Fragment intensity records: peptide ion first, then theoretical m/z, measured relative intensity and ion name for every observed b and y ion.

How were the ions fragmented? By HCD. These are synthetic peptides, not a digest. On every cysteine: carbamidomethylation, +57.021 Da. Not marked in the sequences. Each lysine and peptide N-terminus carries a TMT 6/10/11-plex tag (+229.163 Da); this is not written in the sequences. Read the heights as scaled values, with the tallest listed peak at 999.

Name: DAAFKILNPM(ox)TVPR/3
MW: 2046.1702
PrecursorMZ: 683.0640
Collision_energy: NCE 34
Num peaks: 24
175.119 90 y1
272.172 180 y2
345.197 180 b1
358.692 30 y6^2
371.240 140 y3
416.234 80 b2
472.288 50 y4
487.271 90 b3
496.302 340 b5^2
552.845 380 b6^2
609.387 400 b7^2
634.340 60 b4
666.408 999 b8^2
707.426 20 y10^2
714.934 30 b9^2
716.376 70 y6
780.960 20 y11^2
788.452 40 b10^2
816.479 20 y12^2
838.976 30 b11^2
851.997 50 y13^2
888.510 30 b12^2
943.503 30 y8
1331.809 10 b8

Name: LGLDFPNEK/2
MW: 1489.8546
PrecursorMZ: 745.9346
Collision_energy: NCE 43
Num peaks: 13
343.254 340 b1
376.276 569 y1
400.276 380 b2
505.318 160 y2
513.360 160 b3
619.361 80 y3
628.387 999 b4
716.414 440 y4
775.455 90 b5
863.482 170 y5
978.509 30 y6
986.551 20 b7
1148.615 20 y8

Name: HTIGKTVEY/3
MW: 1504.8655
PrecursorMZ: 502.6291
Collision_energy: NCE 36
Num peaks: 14
182.081 490 y1
184.118 80 b1^2
234.642 300 b2^2
291.184 100 b3^2
319.695 70 b4^2
367.229 579 b1
468.277 759 b2
498.324 919 b5^2
548.848 999 b6^2
581.361 80 b3
598.382 390 b7^2
638.382 60 b4
662.903 350 b8^2
925.519 290 y6

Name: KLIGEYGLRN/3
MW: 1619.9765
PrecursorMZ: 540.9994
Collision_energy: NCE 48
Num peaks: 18
133.061 140 y1
289.162 70 y2
294.218 699 b1^2
350.760 430 b2^2
407.302 260 b3^2
435.812 390 b4^2
459.267 50 y4
500.334 999 b5^2
581.865 200 b6^2
587.428 180 b1
610.376 250 b7^2
622.331 140 y5
666.918 40 b8^2
700.512 50 b2
808.395 140 y7
870.618 30 b4
999.660 40 b5
1034.563 60 y9

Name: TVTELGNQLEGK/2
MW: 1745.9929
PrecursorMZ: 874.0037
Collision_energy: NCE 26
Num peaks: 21
331.218 375 b1
376.276 250 y1
430.286 624 b2
433.297 999 y2
531.334 375 b3
562.340 375 y3
660.377 749 b4
675.424 375 y4
773.461 749 b5
803.482 125 y5
830.482 250 b6
917.525 250 y6
944.525 125 b7
974.547 874 y7
1072.584 250 b8
1087.631 500 y8
1185.668 250 b9
1216.673 250 y9
1314.710 500 b10
1317.721 500 y10
1416.790 250 y11

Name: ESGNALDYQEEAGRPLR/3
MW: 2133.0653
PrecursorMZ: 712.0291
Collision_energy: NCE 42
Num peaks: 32
175.119 769 y1
271.182 70 y4^2
288.203 30 y2
299.693 30 y5^2
335.211 250 y6^2
359.213 350 b1
385.256 599 y3
399.733 190 y7^2
446.245 160 b2
464.254 30 y8^2
503.266 260 b3
528.283 60 y9^2
541.357 20 y4
598.378 40 y5
609.815 599 y10^2
617.309 999 b4
667.328 40 y11^2
669.415 90 y6
688.346 869 b5
723.870 20 y12^2
798.458 50 y7
801.430 160 b6
844.921 20 y15^2
875.416 10 b14^2
888.437 90 y16^2
916.457 749 b7
927.501 60 y8
980.484 30 b16^2
1055.559 30 y9
1079.521 50 b8
1218.623 30 y10
1333.650 20 y11

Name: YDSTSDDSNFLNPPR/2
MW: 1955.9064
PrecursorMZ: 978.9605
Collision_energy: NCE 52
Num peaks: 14
175.119 982 y1
272.172 310 y2
369.224 379 y3
393.234 396 b1
483.267 69 y4
508.260 999 b2
595.292 276 b3
696.340 138 b4
783.372 69 b5
898.399 138 b6
944.495 34 y8
1013.426 190 b7
1100.458 34 b8
1214.501 17 b9

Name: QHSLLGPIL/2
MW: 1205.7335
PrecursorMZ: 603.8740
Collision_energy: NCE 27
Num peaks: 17
245.186 40 y2
342.239 390 y3
348.206 180 b4^2
358.229 30 b1
399.260 360 y4
404.748 150 b5^2
433.258 669 b6^2
481.785 709 b7^2
495.288 70 b2
512.344 120 y5
538.327 999 b8^2
582.320 110 b3
625.428 20 y6
695.404 320 b4
712.460 20 y7
808.488 689 b5
865.509 569 b6

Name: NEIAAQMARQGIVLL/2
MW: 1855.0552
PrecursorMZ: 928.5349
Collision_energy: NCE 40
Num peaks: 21
245.186 40 y2
344.213 539 b1
344.254 60 y3
473.256 999 b2
586.340 440 b3
607.829 130 b9^2
657.377 400 b4
700.369 200 b11^2
728.414 340 b5
756.911 200 b12^2
806.446 110 b13^2
856.473 519 b6
862.988 50 b14^2
987.513 150 b7
1000.597 80 y9
1058.550 100 b8
1128.656 60 y10
1199.693 130 y11
1270.730 260 y12
1383.814 110 y13
1512.857 60 y14

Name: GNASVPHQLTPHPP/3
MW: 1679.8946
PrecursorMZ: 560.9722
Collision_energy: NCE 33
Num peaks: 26
116.071 80 y1
213.123 999 y2
350.182 30 y3
401.235 10 b2
446.746 130 b7^2
447.235 70 y4
463.746 50 y8^2
472.272 50 b3
510.775 260 b8^2
512.272 70 y9^2
548.283 20 y5
559.304 310 b4
567.317 150 b9^2
617.841 190 b10^2
658.372 460 b5
661.367 30 y6
666.367 60 b11^2
734.897 160 b12^2
783.423 10 b13^2
789.425 40 y7
892.484 50 b7
926.484 30 y8
1020.542 20 b8
1023.537 30 y9
1133.626 20 b9
1234.674 30 b10

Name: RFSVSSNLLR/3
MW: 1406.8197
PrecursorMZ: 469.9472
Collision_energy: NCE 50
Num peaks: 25
175.119 999 y1
193.639 160 b1^2
267.173 60 b2^2
288.203 140 y2
301.685 40 y5^2
310.690 80 b3^2
360.224 20 b4^2
386.271 60 b1
394.735 30 y7^2
401.287 130 y3
403.740 90 b5^2
438.251 50 y8^2
447.256 60 b6^2
504.277 70 b7^2
515.330 50 y4
533.340 10 b2
602.362 70 y5
620.372 30 b3
689.394 80 y6
719.440 20 b4
806.472 20 b5
875.495 60 y8
893.504 20 b6
1007.547 40 b7
1022.563 10 y9

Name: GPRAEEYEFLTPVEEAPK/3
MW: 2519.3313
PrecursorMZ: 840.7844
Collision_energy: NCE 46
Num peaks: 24
237.168 50 y2^2
270.676 30 b3^2
287.192 80 b1
370.716 100 b5^2
376.276 390 y1
435.238 250 b6^2
473.328 999 y2
516.769 130 b7^2
540.346 40 b3
544.366 170 y3
581.291 579 b8^2
611.383 10 b4
654.825 130 b9^2
673.408 70 y4
711.367 20 b10^2
740.425 50 b5
802.451 70 y5
869.468 90 b6
901.519 20 y6
998.572 20 y7
1032.531 30 b7
1117.581 20 y17^2
1161.574 160 b8
1308.642 40 b9